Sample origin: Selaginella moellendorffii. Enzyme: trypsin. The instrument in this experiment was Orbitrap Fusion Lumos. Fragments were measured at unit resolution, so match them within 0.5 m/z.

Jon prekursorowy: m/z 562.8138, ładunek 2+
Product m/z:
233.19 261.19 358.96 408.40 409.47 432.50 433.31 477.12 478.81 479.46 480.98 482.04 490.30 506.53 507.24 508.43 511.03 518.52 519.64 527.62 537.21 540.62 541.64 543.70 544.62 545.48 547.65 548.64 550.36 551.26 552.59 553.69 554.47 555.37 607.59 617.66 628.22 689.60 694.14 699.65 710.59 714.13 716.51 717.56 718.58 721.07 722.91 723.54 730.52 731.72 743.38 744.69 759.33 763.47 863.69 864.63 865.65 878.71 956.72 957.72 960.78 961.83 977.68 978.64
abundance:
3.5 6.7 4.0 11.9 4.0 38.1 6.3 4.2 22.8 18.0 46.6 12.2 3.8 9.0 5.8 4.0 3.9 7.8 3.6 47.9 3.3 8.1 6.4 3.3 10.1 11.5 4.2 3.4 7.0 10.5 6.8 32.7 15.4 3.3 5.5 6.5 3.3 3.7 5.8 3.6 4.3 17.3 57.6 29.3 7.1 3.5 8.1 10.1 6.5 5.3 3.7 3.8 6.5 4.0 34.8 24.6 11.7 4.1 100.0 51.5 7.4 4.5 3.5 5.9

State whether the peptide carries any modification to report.
No modifications to list.

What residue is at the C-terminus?
Lysine, written K.

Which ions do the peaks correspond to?
y8 2+ 478.81
y4 518.52
y4 iso1 519.64
y9 2+ 527.62
parent-H2O 2+ 553.69
b6 607.59
y5 617.66
y6 730.52
y8 956.72
y8 iso1 957.72
b9-H2O 960.78
b9-H2O iso1 961.83
b9 978.64

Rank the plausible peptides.
APPELVEELK
Confidence: 0.99